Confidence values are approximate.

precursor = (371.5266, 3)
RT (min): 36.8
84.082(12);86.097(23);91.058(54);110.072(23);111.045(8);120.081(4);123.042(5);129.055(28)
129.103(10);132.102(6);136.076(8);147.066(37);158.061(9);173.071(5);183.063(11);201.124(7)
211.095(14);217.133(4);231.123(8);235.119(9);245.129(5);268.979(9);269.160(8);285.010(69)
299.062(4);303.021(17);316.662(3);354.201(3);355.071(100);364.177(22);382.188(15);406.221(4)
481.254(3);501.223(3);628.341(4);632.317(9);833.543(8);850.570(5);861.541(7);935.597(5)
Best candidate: HPFVPEHHL
Confidence: high, 99%
Also possible: n/a
Theoretical neutral mass: 1111.5563 Da
Mass error: +1.5 ppm
Cleavages seen: 6 of 8
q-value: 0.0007
Protein: Glycoprotein-N-acetylgalactosamine 3-beta-galactosyltransferase 1 (C1GALT1, Q9NS00)
Location: 267-275
Neutral mass: 1111.558 Da
Marked peaks: 132.102 y1+; 269.160 y2+; 406.221 y3+; 632.317 y5+; 316.662 y5++; 235.119 b2+; 382.188 b3+; 481.254 b4+; 364.177 b3-H2O+; 501.223 PEHH internal; 86.097 immonium L/I; 110.072 immonium H; 120.081 immonium F

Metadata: The biological source of the sample is Homo sapiens. Conditions of this sample: extract: MHC class I immunoprecipitated peptides. The peptides were not produced by a protease digestion step. Tandem mass spectra were obtained on orbitrap.